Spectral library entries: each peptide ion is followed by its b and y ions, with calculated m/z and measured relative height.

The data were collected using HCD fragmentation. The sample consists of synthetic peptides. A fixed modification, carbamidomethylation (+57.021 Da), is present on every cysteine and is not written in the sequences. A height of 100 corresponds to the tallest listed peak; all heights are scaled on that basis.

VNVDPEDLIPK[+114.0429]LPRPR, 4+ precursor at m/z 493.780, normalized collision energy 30
214.12; 5 b2
326.54; 6 y7³⁺
428.21; 4 b4
440.78; 1 y6²⁺
489.30; 100 y7²⁺
515.64; 7 y12³⁺
525.27; 1 b5
545.85; 10 y8²⁺
602.39; 5 y9²⁺
659.90; 10 y10²⁺
724.42; 3 y11²⁺
769.34; 7 b7
772.95; 5 y12²⁺
830.46; 2 y13²⁺
882.42; 8 b8

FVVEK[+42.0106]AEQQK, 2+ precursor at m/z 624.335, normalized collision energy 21
147.11; 11 y1
247.14; 74 b2
275.17; 10 y2
346.21; 22 b3
387.21; 2 y6²⁺
403.23; 12 y3
451.73; 7 y7²⁺
475.26; 10 b4
501.27; 84 y8²⁺
532.27; 19 y4
550.80; 5 y9²⁺
603.31; 40 y5
645.36; 15 b5
716.40; 12 b6
773.42; 31 y6
845.44; 9 b7
902.46; 58 y7
973.50; 7 b8
1001.53; 100 y8
1100.59; 3 y9
1101.56; 8 b9

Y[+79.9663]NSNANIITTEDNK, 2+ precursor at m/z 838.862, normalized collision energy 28
147.11; 2 y1
261.16; 15 y2
358.08; 42 b2
376.18; 15 y3
445.11; 8 b3
505.23; 16 y4
559.15; 2 b4
606.27; 34 y5
630.19; 21 b5
707.32; 100 y6
820.40; 87 y7
857.32; 20 b7
933.49; 28 y8
970.40; 7 b8
1047.53; 38 y9
1118.57; 24 y10
1232.61; 14 y11
1319.64; 21 y12

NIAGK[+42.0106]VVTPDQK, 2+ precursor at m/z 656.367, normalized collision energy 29
147.11; 10 y1
228.13; 72 b2
275.17; 18 y2
299.17; 54 b3
356.19; 4 b4
390.20; 4 y3
478.77; 3 y8²⁺
487.25; 87 y4
507.28; 1 y9²⁺
526.30; 13 b5
542.80; 5 y10²⁺
588.30; 51 y5
599.35; 3 y11²⁺
625.37; 12 b6
687.37; 49 y6
724.44; 5 b7
786.44; 49 y7
825.48; 5 b8
956.54; 13 y8
1013.56; 63 y9
1084.60; 100 y10

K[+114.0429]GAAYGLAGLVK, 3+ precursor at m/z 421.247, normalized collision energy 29
147.11; 30 y1
244.17; 5 y5²⁺
246.18; 24 y2
300.17; 5 b2
300.71; 2 y6²⁺
359.27; 7 y3
371.20; 20 b3
410.75; 1 y8²⁺
416.29; 51 y4
442.24; 54 b4
487.32; 100 y5
510.30; 2 y11²⁺
600.41; 18 y6
605.30; 13 b5
657.43; 59 y7
662.33; 74 b6
775.41; 14 b7
820.49; 9 y8
891.53; 1 y9
903.47; 3 b9

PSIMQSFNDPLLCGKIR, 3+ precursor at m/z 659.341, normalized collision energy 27
175.12; 18 y1
185.09; 32 b2
288.20; 7 y2
298.18; 25 b3
317.18; 4 y5²⁺
373.72; 7 y6²⁺
429.22; 11 b4
473.32; 14 y4
478.79; 100 y8²⁺
536.30; 7 y9²⁺
557.28; 11 b5
593.32; 7 y10²⁺
633.35; 39 y5
644.31; 7 b6
666.86; 18 y11²⁺
710.37; 46 y12²⁺
746.43; 39 y6
774.40; 39 y13²⁺
839.92; 54 y14²⁺
859.52; 7 y7
896.47; 39 y15²⁺
939.98; 39 y16²⁺
956.57; 36 y8
1020.45; 36 b9
1071.60; 7 y9
1185.64; 4 y10
1230.58; 7 b11

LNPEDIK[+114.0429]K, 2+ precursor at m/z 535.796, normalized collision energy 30
147.11; 3 y1
228.13; 24 b2
389.25; 9 y2
422.23; 100 y6²⁺
479.25; 9 y7²⁺
502.33; 8 y3
617.36; 12 y4
746.40; 8 y5
843.46; 65 y6
957.50; 2 y7

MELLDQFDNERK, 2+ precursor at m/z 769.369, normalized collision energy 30
147.11; 6 y1
261.09; 100 b2
303.21; 10 y2
374.17; 72 b3
432.26; 2 y3
468.73; 8 y7²⁺
487.26; 6 b4
526.24; 14 y8²⁺
546.30; 27 y4
582.79; 21 y9²⁺
602.29; 11 b5
639.33; 58 y10²⁺
661.33; 18 y5
703.85; 12 y11²⁺
730.34; 2 b6
808.39; 36 y6
936.45; 50 y7
992.44; 2 b8
1051.48; 86 y8
1164.56; 43 y9
1277.65; 22 y10
1406.69; 2 y11

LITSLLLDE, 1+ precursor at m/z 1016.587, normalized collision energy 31
148.06; 3 y1
227.18; 59 b2
263.09; 14 y2
328.22; 22 b3
376.17; 9 y3
415.26; 97 b4
489.26; 5 y4
528.34; 100 b5
602.34; 2 y5
641.42; 37 b6
754.51; 3 b7

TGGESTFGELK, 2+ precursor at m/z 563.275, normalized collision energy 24
147.11; 11 y1
159.08; 48 b2
216.10; 26 b3
260.20; 23 y2
345.14; 29 b4
389.24; 3 y3
432.17; 6 b5
446.26; 19 y4
484.24; 6 y9²⁺
512.75; 8 y10²⁺
593.33; 29 y5
694.38; 32 y6
781.41; 100 y7
866.35; 6 b9
910.45; 23 y8
967.47; 84 y9
979.44; 5 b10
1024.49; 42 y10